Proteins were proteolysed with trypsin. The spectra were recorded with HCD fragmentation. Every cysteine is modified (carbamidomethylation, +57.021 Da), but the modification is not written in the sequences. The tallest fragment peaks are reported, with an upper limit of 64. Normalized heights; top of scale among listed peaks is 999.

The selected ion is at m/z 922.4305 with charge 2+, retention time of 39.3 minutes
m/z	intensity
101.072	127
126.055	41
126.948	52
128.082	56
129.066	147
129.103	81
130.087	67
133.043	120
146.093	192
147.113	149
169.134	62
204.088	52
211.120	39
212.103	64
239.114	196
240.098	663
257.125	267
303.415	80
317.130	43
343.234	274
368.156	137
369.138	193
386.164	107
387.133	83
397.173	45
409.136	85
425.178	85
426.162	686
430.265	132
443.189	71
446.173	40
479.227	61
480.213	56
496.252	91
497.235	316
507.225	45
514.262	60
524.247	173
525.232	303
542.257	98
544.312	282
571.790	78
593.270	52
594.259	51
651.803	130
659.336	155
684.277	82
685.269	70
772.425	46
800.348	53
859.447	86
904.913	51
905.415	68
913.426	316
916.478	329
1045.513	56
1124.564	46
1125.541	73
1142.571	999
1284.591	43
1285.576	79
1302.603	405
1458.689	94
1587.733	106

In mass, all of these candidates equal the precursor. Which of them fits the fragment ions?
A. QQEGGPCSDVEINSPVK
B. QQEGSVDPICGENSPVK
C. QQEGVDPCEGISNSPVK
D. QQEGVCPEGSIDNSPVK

D, i.e. QQEGVCPEGSIDNSPVK. Count of matched b and y ions: 9 for A, 9 for B, 12 for C and 19 for D.

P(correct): 99%
Fragment matches: 101.072 is a1; 129.103 is y1-H2O; 130.087 is y1-NH3; 133.043 is immonium C(cam); 147.113 is y1; 239.114 is b2-H2O; 240.098 is b2-NH3; 257.125 is b2; 317.130 is GVC internal; 343.234 is y3; 368.156 is b3-H2O; 369.138 is b3-NH3; 386.164 is b3; 387.133 is CPE internal; 425.178 is b4-H2O; 426.162 is b4-NH3; 430.265 is y4; 443.189 is b4; 446.173 is EGVC internal; 514.262 is y10-H2O++; 524.247 is b5-H2O; 525.232 is b5-NH3; 542.257 is b5; 544.312 is y5; 571.790 is y11++; 651.803 is y12++; 659.336 is y6; 684.277 is b6-H2O; 685.269 is b6-NH3; 772.425 is y7; 859.447 is y8; 913.426 is parent-H2O++; 916.478 is y9; 1045.513 is y10; 1124.564 is y11-H2O; 1125.541 is y11-NH3; 1142.571 is y11; 1284.591 is y12-H2O; 1285.576 is y12-NH3; 1302.603 is y12; 1458.689 is y14; 1587.733 is y15